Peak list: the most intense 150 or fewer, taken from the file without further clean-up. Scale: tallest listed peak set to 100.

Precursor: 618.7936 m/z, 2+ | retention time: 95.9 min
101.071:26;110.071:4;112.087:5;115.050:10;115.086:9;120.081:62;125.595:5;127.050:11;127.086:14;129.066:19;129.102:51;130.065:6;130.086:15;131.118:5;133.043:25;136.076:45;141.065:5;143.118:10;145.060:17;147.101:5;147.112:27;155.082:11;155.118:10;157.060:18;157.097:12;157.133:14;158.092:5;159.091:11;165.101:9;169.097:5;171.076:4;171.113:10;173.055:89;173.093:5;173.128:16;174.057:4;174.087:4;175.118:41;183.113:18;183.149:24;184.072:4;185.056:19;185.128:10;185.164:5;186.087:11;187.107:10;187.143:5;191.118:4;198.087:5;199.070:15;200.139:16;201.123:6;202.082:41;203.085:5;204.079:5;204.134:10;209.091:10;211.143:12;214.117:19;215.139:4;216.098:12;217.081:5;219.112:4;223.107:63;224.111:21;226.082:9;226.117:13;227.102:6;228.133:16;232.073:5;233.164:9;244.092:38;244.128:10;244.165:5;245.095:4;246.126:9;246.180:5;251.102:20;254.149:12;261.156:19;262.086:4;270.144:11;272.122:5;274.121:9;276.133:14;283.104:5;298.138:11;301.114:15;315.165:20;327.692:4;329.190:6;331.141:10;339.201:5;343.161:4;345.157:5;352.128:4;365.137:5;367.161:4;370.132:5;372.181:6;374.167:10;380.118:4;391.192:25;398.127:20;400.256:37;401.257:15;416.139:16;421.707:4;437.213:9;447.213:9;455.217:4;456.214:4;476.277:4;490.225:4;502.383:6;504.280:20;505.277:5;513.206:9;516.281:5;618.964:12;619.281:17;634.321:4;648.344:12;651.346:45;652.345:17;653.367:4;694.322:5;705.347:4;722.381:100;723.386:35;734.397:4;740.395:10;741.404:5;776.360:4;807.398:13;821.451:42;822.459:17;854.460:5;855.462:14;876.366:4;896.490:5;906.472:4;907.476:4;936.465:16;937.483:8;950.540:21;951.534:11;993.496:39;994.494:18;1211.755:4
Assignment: DGAGDVAFIRES [0.99]
Modifications: none; Elemental formula: C52H81N15O20; Theoretical neutral mass: 1235.5782 Da; Precursor error: -4.5 ppm; Explained intensity: 35%; Bond coverage: 8 of 11; Protein match: Lactotransferrin (LTF, P02788); Position in protein: 220-231; Protein's organism: Homo sapiens; Peptide ends: one end was not made by the enzyme; Order taken from the database: D1-G2, R10-S12
Peaks accounted for:
Imm-R-NH3	112.087
Imm-F	120.081
a2	145.060
b2	173.055
b2 13C	174.057
GAG internal	186.087
a3	216.098
y2-H2O	217.081
b3-H2O	226.082
b3	244.092
b3 13C	245.095
GDV internal	272.122
b4-H2O	283.104
b4	301.114
AGDV internal	343.161
y3-NH3	374.167
y3	391.192
b5-H2O	398.127
b5	416.139
y4	504.280
y5-NH3	634.321
y5	651.346
y5 13C	652.345
y6-NH3	705.347
y6	722.381
y6 13C	723.386
y7	821.451
y7 13C	822.459
y8	936.465
y9	993.496
y9 13C	994.494

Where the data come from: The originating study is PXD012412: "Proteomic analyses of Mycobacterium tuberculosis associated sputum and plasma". Species in the dataset: Mycobacterium tuberculosis and Homo sapiens. Recorded for this sample: extract: FASP tryptic digest. Digestion protease: trypsin. Acquired on Q Exactive with HCD.